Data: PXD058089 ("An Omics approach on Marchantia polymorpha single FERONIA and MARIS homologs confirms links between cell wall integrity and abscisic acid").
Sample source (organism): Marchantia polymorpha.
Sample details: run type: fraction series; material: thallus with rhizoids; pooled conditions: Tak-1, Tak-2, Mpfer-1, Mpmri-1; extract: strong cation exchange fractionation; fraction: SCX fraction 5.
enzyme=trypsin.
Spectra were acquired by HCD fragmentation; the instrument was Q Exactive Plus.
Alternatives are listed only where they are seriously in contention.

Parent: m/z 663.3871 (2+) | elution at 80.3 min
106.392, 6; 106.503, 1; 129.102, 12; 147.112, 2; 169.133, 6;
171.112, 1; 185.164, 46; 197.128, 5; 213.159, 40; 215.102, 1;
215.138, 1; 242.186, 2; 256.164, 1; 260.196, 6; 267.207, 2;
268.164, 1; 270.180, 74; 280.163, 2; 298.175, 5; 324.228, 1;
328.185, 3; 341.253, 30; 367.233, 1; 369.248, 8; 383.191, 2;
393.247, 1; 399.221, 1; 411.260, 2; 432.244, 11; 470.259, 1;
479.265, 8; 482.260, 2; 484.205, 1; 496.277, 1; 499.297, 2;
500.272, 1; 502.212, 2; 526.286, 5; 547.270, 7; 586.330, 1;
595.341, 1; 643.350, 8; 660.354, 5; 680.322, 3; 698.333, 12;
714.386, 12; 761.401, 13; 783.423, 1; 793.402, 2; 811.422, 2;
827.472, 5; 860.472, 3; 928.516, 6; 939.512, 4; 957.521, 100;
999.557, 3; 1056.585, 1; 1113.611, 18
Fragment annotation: 957.521 is y9+ | 270.180 is b3+ | 185.164 is a2+ | 213.159 is b2+ | 341.253 is a4+ | 1113.611 is y11+ | 761.401 is y7+ | 129.102 is y1-H2O+ | 432.244 is y4+ | 479.265 is y9++ | 369.248 is b4+ | 547.270 is y5+ | 260.196 is y2+ | 169.133 is internal-VP-CO | 197.128 is internal-VP | 526.286 is internal-PVTID | 660.354 is y6+ | 298.175 is internal-PVT | 939.512 is y9-H2O+ | 860.472 is y8+ | 242.186 is a3+ | 280.163 is internal-PVT-H2O | 147.112 is y1+ | 411.260 is internal-PVTI | 215.138 is internal-TI | 470.259 is y9-H2O++ | 367.233 is internal-IGVP | 1056.585 is y10+ | 171.112 is internal-IG
Rank 1: VIGVPVTIDGDLK (confidence 0.99)
Bond coverage: 10 of 12
Species: Marchantia polymorpha
Observed mass: 1324.760 Da
Likely also present: VDLATIAGSGPLGR [z=2] - 215.102 is b2+ | 328.185 is b3+ | 399.221 is b4+ | 499.297 is y5+ | 500.272 is b5+ | 586.330 is y6+ | 643.350 is y7+ | 714.386 is y8+ | 827.472 is y9+ | 928.516 is y10+ | 999.557 is y11+